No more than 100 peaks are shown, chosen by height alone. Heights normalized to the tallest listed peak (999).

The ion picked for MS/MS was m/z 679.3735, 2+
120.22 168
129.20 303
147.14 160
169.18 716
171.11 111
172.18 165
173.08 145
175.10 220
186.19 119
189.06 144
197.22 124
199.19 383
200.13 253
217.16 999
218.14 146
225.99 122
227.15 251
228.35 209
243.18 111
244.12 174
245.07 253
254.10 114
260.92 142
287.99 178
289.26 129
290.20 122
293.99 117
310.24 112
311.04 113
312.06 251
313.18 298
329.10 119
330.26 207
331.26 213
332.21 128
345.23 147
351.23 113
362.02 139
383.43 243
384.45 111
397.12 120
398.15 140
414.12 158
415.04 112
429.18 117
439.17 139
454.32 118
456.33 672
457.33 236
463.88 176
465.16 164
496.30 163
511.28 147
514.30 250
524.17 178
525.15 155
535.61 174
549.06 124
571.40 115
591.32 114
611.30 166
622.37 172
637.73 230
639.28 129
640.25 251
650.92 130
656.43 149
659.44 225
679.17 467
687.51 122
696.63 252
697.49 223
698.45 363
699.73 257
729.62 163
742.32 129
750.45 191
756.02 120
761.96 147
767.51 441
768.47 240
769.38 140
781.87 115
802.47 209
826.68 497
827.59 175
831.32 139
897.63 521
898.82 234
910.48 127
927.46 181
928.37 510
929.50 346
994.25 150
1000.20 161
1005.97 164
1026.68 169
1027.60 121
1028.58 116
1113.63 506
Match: LMSEAGALEPVLK (99%)
Intensity explained: 27% | Bonds covered: 7 of 12 | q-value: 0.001 | Precursor neutral mass: 1356.732 Da
Fragment matches:
- y1-H2O, 129.20
- y1, 147.14
- a2, 217.16
- b2-H2O, 227.15
- y2-NH3, 243.18
- b2, 245.07
- b3, 332.21
- y4, 456.33
- y4 isotope, 457.33
- y6, 698.45
- y8, 826.68
- y8 isotope, 827.59
- y9, 897.63
- y9 isotope, 898.82
- y10, 1026.68
- y10 isotope, 1027.60
- y11, 1113.63

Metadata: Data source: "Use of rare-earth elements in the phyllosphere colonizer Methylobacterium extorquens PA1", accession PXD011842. This sample is of Methylorubrum extorquens PA1 origin. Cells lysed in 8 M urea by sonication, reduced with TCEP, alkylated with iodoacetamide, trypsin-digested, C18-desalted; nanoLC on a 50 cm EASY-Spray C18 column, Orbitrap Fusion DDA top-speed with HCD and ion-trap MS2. Proteins were cut into peptides with trypsin. Fragment spectra were generated by HCD and measured on Orbitrap Fusion. Fragment tolerance: 0.5 m/z.